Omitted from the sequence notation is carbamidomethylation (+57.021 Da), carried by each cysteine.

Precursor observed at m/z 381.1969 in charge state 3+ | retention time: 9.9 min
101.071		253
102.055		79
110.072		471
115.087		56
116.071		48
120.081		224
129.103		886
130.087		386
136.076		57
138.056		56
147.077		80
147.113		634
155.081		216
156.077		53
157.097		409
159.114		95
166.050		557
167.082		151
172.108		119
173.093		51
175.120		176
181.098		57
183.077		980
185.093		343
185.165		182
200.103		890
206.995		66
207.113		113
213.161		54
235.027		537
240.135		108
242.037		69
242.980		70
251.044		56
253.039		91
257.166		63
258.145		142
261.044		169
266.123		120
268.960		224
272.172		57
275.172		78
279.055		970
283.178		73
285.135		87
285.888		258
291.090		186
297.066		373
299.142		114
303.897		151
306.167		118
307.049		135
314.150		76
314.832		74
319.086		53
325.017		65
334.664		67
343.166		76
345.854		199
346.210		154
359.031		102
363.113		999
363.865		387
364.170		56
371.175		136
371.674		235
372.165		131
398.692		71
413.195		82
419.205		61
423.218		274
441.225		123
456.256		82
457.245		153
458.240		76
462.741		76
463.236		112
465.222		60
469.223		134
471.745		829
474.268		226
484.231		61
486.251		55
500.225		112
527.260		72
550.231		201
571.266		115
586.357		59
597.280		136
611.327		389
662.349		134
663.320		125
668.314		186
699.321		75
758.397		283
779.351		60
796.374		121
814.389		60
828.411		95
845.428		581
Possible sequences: {"AQPSFHQAQK": 0.99}
Modified residues: none; Elemental formula: C50H76N16O15; Calculated monoisotopic mass: 1140.5676 Da; Precursor mass error: +1.1 ppm; Bond coverage: 8 of 9; Measured neutral mass: 1140.569 Da
Fragment matches:
b2-NH3 183.077
b2 200.103
y1-H2O 129.103
y8 2+ 471.745
y1 147.113
y7 845.428
Imm-H 110.072
y5 611.327
y1-NH3 130.087
y6 758.397
y7 2+ 423.218
Imm-Q 101.071
y4 474.268
Imm-F 120.081
b6 668.314
y3 346.210
y4-NH3 457.245
y2-NH3 258.145
internal-PSFHQ 597.280
internal-PSFH 469.223
internal-SFH 372.165
b7 796.374
a2 172.108
y5 2+ 306.167
internal-SFHQ 500.225
y4-H2O 456.256
internal-FHQ 413.195
y2 275.172
y8-H2O 2+ 462.741
y8 3+ 314.832
y9-NH3 2+ 527.260
b7 2+ 398.692
b6 2+ 334.664
internal-FHQA 484.231
internal-HQAQ 465.222
b7-NH3 779.351

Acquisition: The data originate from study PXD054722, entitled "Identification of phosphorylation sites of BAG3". Organism(s): Homo sapiens. Experimental condition: strain: HEK293; material: cells; genotype: BAG3-FLAG + CaMKIIβ(D-S)-Myc overexpression; extract: anti-FLAG immunoprecipitate, BAG3 gel band, trypsin digest. Proteins were proteolysed with trypsin. MS instrument: Q Exactive | fragmentation: HCD.